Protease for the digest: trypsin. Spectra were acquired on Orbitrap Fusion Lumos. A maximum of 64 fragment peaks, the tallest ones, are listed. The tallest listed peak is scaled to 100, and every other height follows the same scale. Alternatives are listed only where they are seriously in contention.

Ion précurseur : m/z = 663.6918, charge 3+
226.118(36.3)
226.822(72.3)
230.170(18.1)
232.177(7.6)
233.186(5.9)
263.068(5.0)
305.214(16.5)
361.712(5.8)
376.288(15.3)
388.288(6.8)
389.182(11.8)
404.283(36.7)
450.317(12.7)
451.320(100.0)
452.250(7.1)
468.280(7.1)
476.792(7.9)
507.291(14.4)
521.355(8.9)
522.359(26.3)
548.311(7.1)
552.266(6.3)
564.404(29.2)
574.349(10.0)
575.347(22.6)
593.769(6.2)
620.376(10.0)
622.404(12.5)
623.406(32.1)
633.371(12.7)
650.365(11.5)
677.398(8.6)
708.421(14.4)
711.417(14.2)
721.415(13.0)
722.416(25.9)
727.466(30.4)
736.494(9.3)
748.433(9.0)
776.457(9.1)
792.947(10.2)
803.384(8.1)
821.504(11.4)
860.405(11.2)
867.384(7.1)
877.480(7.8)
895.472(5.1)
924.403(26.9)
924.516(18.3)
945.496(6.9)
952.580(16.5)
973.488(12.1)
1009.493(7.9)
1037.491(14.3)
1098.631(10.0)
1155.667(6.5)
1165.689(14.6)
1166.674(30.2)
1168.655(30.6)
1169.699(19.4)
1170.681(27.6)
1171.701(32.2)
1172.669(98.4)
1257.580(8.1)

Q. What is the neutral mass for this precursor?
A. Mass (neutral) 1988.054 Da, computed as (m/z − 1.00728) × 3.

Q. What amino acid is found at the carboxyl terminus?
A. Residue: lysine (K).

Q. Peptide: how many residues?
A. 12 residues long.

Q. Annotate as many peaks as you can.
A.
305.21 cleaved tag
389.18 internal PQY
451.32 y1
452.25 b1
468.28 y5-NH3++
476.79 y5++
564.40 y2
727.47 y3
803.38 b5-CH4SO
860.41 b6-CH4SO
867.38 b5
924.40 b6
952.58 y5
973.49 b7-CH4SO
1009.49 a7
1037.49 b7

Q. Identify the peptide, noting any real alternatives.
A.
- (+304.21)-M(+15.99)DNGEGLPQYIK(+304.21): 0.99

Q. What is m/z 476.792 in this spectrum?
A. m/z 476.792 is assigned as y5++, that is, the last 5 residues (PQYIK), charge 2+.